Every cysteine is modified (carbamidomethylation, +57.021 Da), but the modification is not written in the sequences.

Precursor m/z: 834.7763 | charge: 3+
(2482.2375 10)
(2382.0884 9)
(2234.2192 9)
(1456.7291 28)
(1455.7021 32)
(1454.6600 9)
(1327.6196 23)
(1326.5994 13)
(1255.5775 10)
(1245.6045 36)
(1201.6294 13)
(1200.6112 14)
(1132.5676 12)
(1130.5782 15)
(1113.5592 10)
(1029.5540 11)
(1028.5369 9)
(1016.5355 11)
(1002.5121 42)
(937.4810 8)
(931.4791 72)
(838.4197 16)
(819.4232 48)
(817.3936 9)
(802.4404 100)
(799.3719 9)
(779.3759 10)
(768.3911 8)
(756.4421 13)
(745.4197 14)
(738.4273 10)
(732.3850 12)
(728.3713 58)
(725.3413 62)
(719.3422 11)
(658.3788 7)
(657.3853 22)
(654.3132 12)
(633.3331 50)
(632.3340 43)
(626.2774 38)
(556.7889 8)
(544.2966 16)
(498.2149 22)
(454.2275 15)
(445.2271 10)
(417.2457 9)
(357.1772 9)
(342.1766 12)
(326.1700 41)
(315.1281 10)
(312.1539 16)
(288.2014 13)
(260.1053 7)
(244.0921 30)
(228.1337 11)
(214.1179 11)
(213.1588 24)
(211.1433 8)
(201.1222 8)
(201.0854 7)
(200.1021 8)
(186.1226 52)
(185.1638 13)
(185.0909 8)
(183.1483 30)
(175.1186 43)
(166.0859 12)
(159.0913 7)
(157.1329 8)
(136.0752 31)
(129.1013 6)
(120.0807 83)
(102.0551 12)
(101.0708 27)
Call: VLTTELVSGFPLDQAEGLSQEIR (secure)
Modifications: none
Formula: C110H180N28O38
Theoretical neutral mass: 2501.3013 Da
Bond coverage: 15 of 22
From protein: Atypical kinase COQ8A, mitochondrial (COQ8A, Q8NI60)
Residues: 442-464
Residues whose order the peaks leave open: V1-L2, T3-E5, S8-F10, P11-L12, S19-Q20
Annotation: y7 802.4404, F immonium 120.0807, y8 931.4791, y13^2 728.3713, y1 175.1186, y5 632.3340, y9 1002.5121, int PLD 326.1700, y11 1245.6045, int PL-CO 183.1483, int DQ 244.0921, Q immonium 101.0708, b2 213.1588, b6 657.3853, b5 544.2966, int PLDQ 454.2275, y10 1130.5782, y6 745.4197, a2 185.1638, y2 288.2014, b7 756.4421, E immonium 102.0551, b10-H2O 1029.5540, b7-H2O 738.4273, int LTTE 445.2271, y10-NH3 1113.5592, int DQA 315.1281, y3 417.2457, int LDQ 357.1772, int LS 201.1222, int QA 200.1021, y10-H2O^2 556.7889, int PL 211.1433, int AE 201.0854

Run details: Species sampled: Homo sapiens. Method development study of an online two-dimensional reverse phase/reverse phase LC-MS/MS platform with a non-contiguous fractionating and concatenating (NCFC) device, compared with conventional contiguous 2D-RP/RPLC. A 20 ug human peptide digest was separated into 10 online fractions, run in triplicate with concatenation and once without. Sample details: fraction: 01. The spectra were recorded with HCD fragmentation.